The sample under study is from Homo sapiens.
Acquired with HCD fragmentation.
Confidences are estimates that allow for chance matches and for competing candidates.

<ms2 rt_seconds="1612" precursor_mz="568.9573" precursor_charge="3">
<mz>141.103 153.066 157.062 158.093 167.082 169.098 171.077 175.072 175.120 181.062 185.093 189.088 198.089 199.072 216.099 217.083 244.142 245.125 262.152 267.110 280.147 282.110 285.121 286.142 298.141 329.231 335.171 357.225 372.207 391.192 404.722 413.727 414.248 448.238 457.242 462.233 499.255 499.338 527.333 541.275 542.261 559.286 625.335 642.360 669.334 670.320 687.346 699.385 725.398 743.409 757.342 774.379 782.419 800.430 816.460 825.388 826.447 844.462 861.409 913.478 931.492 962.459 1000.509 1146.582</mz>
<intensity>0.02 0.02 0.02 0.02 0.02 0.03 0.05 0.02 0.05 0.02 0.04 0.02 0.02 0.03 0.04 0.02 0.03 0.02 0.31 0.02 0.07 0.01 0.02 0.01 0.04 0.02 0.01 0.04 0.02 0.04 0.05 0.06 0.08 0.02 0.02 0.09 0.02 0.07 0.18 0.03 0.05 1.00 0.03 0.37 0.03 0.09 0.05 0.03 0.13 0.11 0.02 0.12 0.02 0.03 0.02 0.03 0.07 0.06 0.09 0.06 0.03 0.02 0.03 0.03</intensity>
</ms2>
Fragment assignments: y(1) at 175.120 | y(2) at 262.152 | y(3) at 391.192 | y(4) at 462.233 | y(5) at 559.286 | y(5)²⁺ at 280.147 | y(6) at 687.346 | y(7) at 774.379 | y(8) at 861.409 | y(9) at 962.459 | b(2) at 244.142 | b(3) at 357.225 | b(4) at 414.248 | b(5) at 527.333 | b(6) at 642.360 | b(7) at 743.409 | b(7)²⁺ at 372.207 | b(8) at 844.462 | b(9) at 931.492 | b(11) at 1146.582 | y(1)-NH3 at 158.093 | y(2)-NH3 at 245.125 | y(5)-H2O at 541.275 | y(5)-NH3 at 542.261 | y(6)-H2O at 669.334 | y(6)-NH3 at 670.320 | y(6)-H2O²⁺ at 335.171 | b(6)-NH3 at 625.335 | b(7)-H2O at 725.398 | b(8)-H2O at 826.447 | b(8)-H2O²⁺ at 413.727 | b(9)-H2O at 913.478 | b(9)-H2O²⁺ at 457.242 | b(10)-H2O at 1000.509 | a(3) at 329.231 | a(5) at 499.338 | a(8) at 816.460 | int. PA-CO at 141.103 | int. SS-H2O at 157.062 | int. PA at 169.098 | int. TS-H2O at 171.077 | int. SS at 175.072 | int. TS at 189.088 | int. SQ-H2O at 198.089 | int. DT-H2O at 199.072 | int. SQ at 216.099 | int. DT at 217.083 | int. GLD at 286.142 | int. PAE at 298.141
Best match: RSIGLDTTSSQPAESR (99%)
Calculated monoisotopic mass: 1703.8438 Da
Precursor error: +3.7 ppm
Intensity explained: 92%
Cleavages seen: 14 of 15
Protein match: Raftlin-2 (RFTN2, Q52LD8)
Location: 429-444
Species: Homo sapiens
Precursor neutral mass: 1703.850 Da
Order not fixed by the main ion series: R1-S2